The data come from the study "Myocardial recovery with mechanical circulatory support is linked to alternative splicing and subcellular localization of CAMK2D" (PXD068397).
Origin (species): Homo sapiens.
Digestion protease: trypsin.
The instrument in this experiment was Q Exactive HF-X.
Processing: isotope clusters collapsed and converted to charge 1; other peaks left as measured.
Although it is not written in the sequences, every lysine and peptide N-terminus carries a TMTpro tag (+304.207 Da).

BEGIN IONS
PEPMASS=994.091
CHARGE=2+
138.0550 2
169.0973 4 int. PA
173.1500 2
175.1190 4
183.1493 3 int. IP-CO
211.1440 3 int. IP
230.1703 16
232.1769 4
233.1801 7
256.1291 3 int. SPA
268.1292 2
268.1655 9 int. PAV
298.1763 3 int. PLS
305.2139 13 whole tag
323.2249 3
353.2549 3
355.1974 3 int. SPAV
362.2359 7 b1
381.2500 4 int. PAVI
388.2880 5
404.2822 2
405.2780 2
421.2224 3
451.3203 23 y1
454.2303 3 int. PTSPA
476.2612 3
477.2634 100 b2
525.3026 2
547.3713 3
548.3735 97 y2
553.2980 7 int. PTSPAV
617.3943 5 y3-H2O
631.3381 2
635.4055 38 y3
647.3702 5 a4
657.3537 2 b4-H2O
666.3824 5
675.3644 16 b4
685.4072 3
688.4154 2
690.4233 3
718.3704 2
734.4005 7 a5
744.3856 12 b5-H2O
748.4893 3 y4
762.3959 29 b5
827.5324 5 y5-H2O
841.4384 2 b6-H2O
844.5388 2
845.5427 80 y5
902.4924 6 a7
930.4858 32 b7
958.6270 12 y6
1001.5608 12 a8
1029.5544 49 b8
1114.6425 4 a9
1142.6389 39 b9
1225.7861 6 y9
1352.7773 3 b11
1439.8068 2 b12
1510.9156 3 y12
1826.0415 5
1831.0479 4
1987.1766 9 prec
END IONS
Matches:
#1 GDPTSPAVIPLSPK	0.99
PTMs: only the fixed ones
Formula: C78[13C]14H153N17[15N]4O26
Share of listed intensity explained: 88%
Cleavages seen: 11 of 13
Source protein: Nascent polypeptide-associated complex subunit alpha, muscle-specific form (NACA, E9PAV3)
Protein's organism: Homo sapiens
Neutral mass: 1986.167 Da
Residues the ladder does not order: P3-T4, P6-A7